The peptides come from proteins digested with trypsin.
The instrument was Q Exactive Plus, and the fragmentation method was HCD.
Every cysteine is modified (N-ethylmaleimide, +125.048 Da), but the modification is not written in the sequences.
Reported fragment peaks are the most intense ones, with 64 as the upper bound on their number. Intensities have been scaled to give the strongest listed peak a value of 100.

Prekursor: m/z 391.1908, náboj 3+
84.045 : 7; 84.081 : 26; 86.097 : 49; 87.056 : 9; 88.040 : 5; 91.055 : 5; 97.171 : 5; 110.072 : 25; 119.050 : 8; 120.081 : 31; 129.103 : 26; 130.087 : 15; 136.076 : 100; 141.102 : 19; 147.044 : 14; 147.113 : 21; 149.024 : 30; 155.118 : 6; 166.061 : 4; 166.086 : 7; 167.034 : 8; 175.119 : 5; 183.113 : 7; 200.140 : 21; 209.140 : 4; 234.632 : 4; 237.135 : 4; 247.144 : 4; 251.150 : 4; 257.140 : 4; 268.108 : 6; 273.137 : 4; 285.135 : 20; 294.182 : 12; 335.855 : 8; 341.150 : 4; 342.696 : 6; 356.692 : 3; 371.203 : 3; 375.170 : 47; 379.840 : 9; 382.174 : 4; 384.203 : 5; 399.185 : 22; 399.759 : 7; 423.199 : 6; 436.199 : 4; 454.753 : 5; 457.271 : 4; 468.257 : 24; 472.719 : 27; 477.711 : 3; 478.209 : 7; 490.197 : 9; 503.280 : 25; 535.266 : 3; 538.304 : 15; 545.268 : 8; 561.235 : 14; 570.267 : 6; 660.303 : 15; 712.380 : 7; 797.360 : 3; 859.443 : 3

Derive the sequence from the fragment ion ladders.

The precursor, m/z 391.1908 with charge state 3+, has neutral mass 1170.551 Da.

y ions in order from the C-terminus, measured from water plus a proton (19.018):
y1 147.113: +128.095 = K
y2 375.170: +228.057 = C(+125.05)
y3 490.197: +115.027 = D
y4 561.235: +71.038 = A
y5 660.303: +99.068 = V
y6 797.360: +137.057 = H
The whole peptide (MH+) lies 374.20 above the last y ion, matching a gap that this step does not resolve

That gives [374.20 Da]HVADCK; these steps do not settle the rest.

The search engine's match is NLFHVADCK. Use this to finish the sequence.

Gap 374.20 -> NLF (374.195)
The whole peptide comes to 1170.549 Da, against 1170.551 measured.

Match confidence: 99%
Peak identities: imm(K-NH3) 84.081; imm(L/I) 86.097; a1 87.056; imm(D) 88.040; imm(H) 110.072; imm(F) 120.081; y1-H2O 129.103; y1-NH3 130.087; y1 147.113; a2 200.140; y2 375.170; int(FHV) 384.203; y6 2+ 399.185; int(HVAD) 423.199; y7 2+ 472.719; y3 490.197; y4 561.235; y5 660.303; y6 797.360